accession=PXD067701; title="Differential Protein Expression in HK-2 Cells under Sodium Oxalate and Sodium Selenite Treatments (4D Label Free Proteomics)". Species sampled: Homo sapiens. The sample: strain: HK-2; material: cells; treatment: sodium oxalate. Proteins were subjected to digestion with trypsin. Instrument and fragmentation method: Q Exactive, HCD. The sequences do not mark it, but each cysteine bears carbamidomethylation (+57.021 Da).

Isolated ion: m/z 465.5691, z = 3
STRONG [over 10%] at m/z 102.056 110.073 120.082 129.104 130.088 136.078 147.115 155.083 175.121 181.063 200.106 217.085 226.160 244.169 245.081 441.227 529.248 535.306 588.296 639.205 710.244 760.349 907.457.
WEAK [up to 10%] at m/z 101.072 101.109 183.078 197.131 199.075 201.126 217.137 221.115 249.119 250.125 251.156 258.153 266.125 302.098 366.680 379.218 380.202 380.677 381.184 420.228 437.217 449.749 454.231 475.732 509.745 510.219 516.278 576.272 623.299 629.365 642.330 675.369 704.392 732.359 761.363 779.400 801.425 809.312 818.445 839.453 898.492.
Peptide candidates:
1. DEGAHLHIYDPK (prob. 99%)
Mods: none; Chemical formula: C62H91N17O20; Theoretical neutral mass: 1393.6626 Da; Error: +16.4 ppm; Source protein: UDP-glucose 6-dehydrogenase (UGDH, O60701); Protein's organism: Homo sapiens; Order taken from the database: D1-E2, A4-H7, Y9-D10
Peak annotations: 101.109 imm K; 102.056 imm E; 110.073 imm H; 129.104 y1-H2O; 130.088 y1-NH3; 136.078 imm Y; 147.115 y1; 217.085 a2; 226.160 y2-H2O; 244.169 y2; 245.081 b2; 302.098 b3; 380.677 b7 2+; 437.217 b8 2+; 509.745 b9-H2O 2+; 529.248 internal HIYD; 576.272 b10 2+; 760.349 b7